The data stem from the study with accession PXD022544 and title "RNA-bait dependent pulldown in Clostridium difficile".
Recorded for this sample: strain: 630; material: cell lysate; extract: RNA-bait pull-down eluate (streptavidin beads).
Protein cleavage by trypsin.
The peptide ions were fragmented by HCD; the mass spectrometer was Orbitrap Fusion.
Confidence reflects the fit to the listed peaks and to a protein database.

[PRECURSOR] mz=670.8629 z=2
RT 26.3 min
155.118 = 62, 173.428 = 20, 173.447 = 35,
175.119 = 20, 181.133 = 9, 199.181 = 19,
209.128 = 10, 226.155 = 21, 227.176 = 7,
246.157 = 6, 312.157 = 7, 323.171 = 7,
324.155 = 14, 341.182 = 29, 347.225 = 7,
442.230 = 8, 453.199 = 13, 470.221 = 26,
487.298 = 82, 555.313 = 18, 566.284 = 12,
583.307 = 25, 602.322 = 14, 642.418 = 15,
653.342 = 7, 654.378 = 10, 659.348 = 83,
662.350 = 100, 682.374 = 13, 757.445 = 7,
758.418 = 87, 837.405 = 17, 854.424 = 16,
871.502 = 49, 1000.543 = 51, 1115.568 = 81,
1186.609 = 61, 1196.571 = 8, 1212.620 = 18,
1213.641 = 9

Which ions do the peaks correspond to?
155.118 b1; 175.119 y1; 209.128 b2-NH3; 226.155 b2; 246.157 y2; 323.171 b3-H2O; 324.155 b3-NH3; 341.182 b3; 442.230 a4; 453.199 b4-NH3; 470.221 b4; 487.298 y4; 555.313 a5; 566.284 b5-NH3; 583.307 b5; 602.322 y5; 654.378 a6; 659.348 y6; 662.350 parent-NH3(2+); 682.374 b6; 758.418 y7; 837.405 b8-NH3; 854.424 b8; 871.502 y8; 1000.543 y9; 1115.568 y10; 1186.609 y11

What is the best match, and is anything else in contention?
(+26)-KADELVGDLQAR
How sure: fairly confident
Other candidates: -

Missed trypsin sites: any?
missed=1; after K1.